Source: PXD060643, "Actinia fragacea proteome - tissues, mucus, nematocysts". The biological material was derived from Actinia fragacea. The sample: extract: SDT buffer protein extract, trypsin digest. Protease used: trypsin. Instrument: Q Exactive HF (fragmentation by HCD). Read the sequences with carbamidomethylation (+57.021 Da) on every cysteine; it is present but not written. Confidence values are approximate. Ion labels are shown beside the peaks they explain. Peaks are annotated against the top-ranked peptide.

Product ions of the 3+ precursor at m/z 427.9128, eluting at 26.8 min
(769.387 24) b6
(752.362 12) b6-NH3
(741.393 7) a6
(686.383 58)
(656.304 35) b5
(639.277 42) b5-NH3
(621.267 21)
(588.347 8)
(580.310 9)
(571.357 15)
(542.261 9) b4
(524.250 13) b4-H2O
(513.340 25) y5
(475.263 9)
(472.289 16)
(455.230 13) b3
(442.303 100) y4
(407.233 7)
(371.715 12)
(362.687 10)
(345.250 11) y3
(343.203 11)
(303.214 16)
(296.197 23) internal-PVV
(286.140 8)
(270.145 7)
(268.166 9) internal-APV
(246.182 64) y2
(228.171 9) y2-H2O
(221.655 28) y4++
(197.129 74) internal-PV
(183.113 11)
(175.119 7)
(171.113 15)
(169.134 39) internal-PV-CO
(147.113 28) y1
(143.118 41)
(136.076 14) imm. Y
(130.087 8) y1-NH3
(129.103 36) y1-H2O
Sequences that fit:
1. KYYSNLAPVVK 99%
Intensity explained: 69%
Source protein: Failed axon connections homolog (LOC116292858, A0A6P8HM51)
Order not fixed by the main ion series: K1-Y3